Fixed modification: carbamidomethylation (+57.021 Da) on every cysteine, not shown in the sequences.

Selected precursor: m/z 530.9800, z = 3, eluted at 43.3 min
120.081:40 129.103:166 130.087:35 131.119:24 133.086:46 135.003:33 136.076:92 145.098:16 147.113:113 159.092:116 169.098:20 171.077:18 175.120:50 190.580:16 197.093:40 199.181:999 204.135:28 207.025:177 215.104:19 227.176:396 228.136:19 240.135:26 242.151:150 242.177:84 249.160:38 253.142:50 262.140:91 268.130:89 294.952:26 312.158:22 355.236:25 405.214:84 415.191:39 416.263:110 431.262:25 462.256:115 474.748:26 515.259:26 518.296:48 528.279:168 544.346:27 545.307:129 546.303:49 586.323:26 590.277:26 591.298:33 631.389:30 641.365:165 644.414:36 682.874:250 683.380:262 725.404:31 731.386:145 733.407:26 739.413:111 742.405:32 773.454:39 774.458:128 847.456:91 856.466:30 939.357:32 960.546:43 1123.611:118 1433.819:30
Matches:
1. ILLQYLKQESIDK 0.90
Precursor error: +9.6 ppm
Protein: Sentrin-specific protease 1 (SENP1, Q9P0U3)
Protein's organism: Homo sapiens
Matched peaks: y1-18 (129.103), y1-17 (130.087), Y immonium (136.076), y1 (147.113), a2 (199.181), b2 (227.176), int LQ (242.151), y2 (262.140), int LLQ (355.236), int LQY (405.214), y4 (462.256), int LLQY (518.296), y5 (591.298), b5 (631.389), y11^2 (682.874), y11^2 13C (683.380), y12^2 (739.413), y7 (847.456), y8 (960.546), y9 (1123.611)

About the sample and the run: Sample: Homo sapiens. Protein digestion was performed with trypsin. Fragmented using HCD.